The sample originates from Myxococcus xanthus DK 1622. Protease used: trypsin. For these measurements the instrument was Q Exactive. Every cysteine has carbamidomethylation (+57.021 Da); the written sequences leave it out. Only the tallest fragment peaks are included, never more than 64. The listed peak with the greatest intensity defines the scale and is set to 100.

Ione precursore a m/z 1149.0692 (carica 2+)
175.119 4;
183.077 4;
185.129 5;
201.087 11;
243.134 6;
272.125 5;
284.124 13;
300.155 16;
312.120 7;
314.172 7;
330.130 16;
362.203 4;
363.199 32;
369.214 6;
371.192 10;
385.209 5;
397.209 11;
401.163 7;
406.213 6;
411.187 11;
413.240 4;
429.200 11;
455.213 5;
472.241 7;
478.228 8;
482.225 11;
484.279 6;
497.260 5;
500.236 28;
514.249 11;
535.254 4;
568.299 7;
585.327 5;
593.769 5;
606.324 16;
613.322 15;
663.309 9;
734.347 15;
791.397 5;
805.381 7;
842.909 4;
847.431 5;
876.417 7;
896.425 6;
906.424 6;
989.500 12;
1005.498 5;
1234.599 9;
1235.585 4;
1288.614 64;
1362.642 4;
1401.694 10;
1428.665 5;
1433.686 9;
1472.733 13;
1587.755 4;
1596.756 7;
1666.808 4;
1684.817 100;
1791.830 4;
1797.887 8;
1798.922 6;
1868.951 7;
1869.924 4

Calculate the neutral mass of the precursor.
M = (m/z − 1.00728) × 2 = 2296.124 Da.

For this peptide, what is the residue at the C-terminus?
R (arginine).

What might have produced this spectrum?
EAEVALPDALPSDLAAAGGAN(+0.98)STR [0.99]

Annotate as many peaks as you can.
y1 175.119, b2-H2O 183.077, int(AL) 185.129, b2 201.087, int(PDA) 284.124, int(AEV) 300.155, b3-H2O 312.120, b3 330.130, y3 363.199, int(ALPS) 369.214, int(AEVA) 371.192, int(ALPD) 397.209, b4-H2O 411.187, int(EVAL) 413.240, b4 429.200, a5 472.241, y4 478.228, b5-H2O 482.225, b5 500.236, a6 585.327, b6 613.322, y7 663.309, y8 734.347, y9 805.381, y18²⁺ 842.909, y10 876.417, b9 896.425, y11 989.500, y14 1288.614, y15 1401.694, y16 1472.733, y17 1587.755, y18-H2O 1666.808, y18 1684.817, y19 1797.887, y20 1868.951

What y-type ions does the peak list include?
y1, y3, y4, y7, y8, y9, y10, y11, y14, y15, y16, y17, y18, y19 and y20.

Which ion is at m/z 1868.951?
m/z 1868.951 is identified as y20, representing the last 20 residues (ALPDALPSDLAAAGGANSTR), charge 1+.

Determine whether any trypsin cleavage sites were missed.
There are none.